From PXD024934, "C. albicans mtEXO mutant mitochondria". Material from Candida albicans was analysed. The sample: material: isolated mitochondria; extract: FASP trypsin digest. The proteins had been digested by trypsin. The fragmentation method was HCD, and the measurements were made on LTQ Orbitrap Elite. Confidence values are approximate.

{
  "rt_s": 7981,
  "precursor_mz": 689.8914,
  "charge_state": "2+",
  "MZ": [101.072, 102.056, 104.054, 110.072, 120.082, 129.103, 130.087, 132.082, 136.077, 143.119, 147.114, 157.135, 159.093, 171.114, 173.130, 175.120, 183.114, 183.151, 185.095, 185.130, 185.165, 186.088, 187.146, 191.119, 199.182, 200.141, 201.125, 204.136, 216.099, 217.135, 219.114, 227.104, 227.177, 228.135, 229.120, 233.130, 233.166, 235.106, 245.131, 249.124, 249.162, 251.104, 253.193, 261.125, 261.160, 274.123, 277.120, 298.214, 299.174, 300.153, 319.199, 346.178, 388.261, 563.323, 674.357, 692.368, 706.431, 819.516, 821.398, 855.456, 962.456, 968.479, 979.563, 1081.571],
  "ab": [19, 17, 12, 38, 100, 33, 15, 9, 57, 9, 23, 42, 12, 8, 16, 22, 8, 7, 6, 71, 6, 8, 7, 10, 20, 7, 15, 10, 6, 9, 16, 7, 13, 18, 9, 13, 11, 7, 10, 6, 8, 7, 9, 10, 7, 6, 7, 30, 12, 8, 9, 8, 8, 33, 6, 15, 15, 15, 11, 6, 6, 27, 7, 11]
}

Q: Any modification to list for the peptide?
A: The answer is no.

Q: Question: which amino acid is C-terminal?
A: Residue: lysine (K).

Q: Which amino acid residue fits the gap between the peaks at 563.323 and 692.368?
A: Gap 129.045: glutamate (E), residue mass 129.043.

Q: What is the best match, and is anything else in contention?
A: IALLFEEPFTAK (confidence 99%)

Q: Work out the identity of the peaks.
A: y(1) 147.114, y(3) 319.199, y(5) 563.323, y(6) 692.368, y(8) 968.479, y(9) 1081.571, b(2) 185.130, b(3) 298.214, y(1)-H2O 129.103, y(1)-NH3 130.087, y(2)-H2O 200.141, y(2)-NH3 201.125, y(6)-H2O 674.357, a(2) 157.135, internal-LL-CO 199.182, internal-PF-CO 217.135, internal-EP 227.104, internal-LL 227.177, internal-LF-CO 233.166, internal-PF 245.131, internal-FT 249.124, internal-LF 261.160, internal-FE 277.120, internal-PFT 346.178, imm(E) 102.056, imm(F) 120.082

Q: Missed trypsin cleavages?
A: No missed cleavages.

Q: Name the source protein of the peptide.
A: Phosphatidyl-N-methylethanolamine N-methyltransferase (OPI3, A0A1D8PKM5), residues 204 to 215.